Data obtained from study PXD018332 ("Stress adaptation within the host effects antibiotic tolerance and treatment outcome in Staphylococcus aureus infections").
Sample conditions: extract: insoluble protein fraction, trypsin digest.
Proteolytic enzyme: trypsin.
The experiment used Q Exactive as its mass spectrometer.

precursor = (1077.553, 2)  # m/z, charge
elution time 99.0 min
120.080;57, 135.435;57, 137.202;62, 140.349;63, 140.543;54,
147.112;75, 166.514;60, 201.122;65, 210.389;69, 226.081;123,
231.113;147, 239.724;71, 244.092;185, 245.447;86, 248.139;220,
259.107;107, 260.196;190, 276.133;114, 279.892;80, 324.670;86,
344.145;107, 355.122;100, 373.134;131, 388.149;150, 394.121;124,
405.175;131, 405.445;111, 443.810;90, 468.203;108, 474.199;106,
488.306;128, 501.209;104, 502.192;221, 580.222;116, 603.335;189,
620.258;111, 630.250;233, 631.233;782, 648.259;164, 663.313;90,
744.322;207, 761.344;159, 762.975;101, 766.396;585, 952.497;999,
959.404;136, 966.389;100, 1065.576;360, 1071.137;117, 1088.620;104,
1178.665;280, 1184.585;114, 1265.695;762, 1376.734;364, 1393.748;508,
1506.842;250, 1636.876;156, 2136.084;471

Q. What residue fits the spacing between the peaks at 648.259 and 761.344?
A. A residue mass of 113.084, that of leucine or isoleucine (L/I), matches the observed gap of 113.085.

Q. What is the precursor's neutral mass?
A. Evaluating 2 × (m/z − 1.00728) gives 2153.091 Da.

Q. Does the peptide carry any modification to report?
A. No.

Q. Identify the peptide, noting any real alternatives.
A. QFENEIQSLISVYDDILK
Certainty: very high
Not ruled out: n/a

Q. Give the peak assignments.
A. 120.08: F immonium | 147.11: y1 | 201.12: internal SL | 226.08: internal EN-H2O | 244.09: internal EN | 248.14: a2 | 259.11: b2-NH3 | 260.20: y2 | 276.13: b2 | 344.15: internal DDI | 355.12: internal ENE-H2O | 373.13: internal ENE | 388.15: b3-NH3 | 394.12: internal YDD | 405.18: b3 | 488.31: y4 | 501.21: b4-H2O | 502.19: b4-NH3 | 603.34: y5 | 630.25: b5-H2O | 631.23: b5-NH3 | 648.26: b5 | 744.32: b6-NH3 | 761.34: b6 | 766.40: y6 | 952.50: y8 | 959.40: b8-NH3 | 1065.58: y9 | 1178.67: y10 | 1184.59: b10-H2O | 1265.70: y11 | 1376.73: y12-NH3 | 1393.75: y12 | 1506.84: y13

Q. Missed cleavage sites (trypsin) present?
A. No.

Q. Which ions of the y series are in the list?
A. y1, y2, y4, y5, y6, y8, y9, y10, y11, y12 and y13.